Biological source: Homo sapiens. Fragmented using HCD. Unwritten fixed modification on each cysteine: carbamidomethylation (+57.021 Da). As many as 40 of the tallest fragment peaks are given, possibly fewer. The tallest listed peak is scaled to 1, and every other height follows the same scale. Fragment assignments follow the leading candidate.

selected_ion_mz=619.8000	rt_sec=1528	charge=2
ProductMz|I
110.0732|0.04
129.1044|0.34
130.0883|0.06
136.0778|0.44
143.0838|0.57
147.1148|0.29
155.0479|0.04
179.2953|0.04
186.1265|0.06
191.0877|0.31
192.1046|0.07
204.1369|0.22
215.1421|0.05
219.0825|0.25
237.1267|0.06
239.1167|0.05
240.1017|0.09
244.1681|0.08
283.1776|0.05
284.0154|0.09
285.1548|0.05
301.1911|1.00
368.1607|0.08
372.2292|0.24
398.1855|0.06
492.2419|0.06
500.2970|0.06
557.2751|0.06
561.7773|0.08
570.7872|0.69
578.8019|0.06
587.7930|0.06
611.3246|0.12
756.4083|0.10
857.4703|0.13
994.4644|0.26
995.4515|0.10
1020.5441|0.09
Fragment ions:
301.19  y3
136.08  imm. Y
129.10  y1-H2O
191.09  a2
147.11  y1
219.08  b2
372.23  y4
204.14  y2
611.32  y6-NH3
756.41  y7
130.09  y1-NH3
186.13  y2-H2O
283.18  y3-H2O
Match: SMYTQQQAPGK (prob. 99%)
Elemental formula: C52H83N15O18S
Theoretical neutral mass: 1237.5761 Da
Error: +7.5 ppm
Species: Homo sapiens
Neutral mass: 1237.585 Da